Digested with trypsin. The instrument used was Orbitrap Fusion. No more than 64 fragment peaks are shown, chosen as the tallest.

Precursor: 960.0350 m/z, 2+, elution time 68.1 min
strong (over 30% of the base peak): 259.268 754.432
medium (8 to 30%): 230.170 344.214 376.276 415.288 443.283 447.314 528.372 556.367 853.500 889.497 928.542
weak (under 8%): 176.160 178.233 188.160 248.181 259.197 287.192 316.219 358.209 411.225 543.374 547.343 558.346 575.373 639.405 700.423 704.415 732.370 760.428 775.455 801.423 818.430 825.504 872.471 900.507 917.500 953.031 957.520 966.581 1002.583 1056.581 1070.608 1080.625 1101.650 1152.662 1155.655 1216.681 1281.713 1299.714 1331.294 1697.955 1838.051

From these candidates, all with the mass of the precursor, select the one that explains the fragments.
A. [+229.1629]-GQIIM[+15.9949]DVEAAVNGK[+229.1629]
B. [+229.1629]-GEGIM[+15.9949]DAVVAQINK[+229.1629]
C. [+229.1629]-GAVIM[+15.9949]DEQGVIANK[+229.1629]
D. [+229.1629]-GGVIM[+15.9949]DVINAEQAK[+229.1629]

Candidate D. Matches among the b and y ions: 3 for A, 2 for B, 2 for C and 15 for D.

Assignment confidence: 0.99
What each peak is:
* 230.17 = whole tag
* 259.20 = a1
* 287.19 = b1
* 316.22 = a2
* 344.21 = b2
* 376.28 = y1
* 415.29 = a3
* 443.28 = b3
* 447.31 = y2
* 528.37 = a4
* 556.37 = b4
* 558.35 = y3-NH3
* 575.37 = y3
* 639.41 = b5-CH4SO
* 704.42 = y4
* 754.43 = b6-CH4SO
* 775.46 = y5
* 818.43 = b6
* 853.50 = b7-CH4SO
* 872.47 = y6-NH3
* 889.50 = y6
* 917.50 = b7
* 966.58 = b8-CH4SO
* 1002.58 = y7
* 1080.63 = b9-CH4SO
* 1101.65 = y8
* 1216.68 = y9
* 1299.71 = y10-CH4SO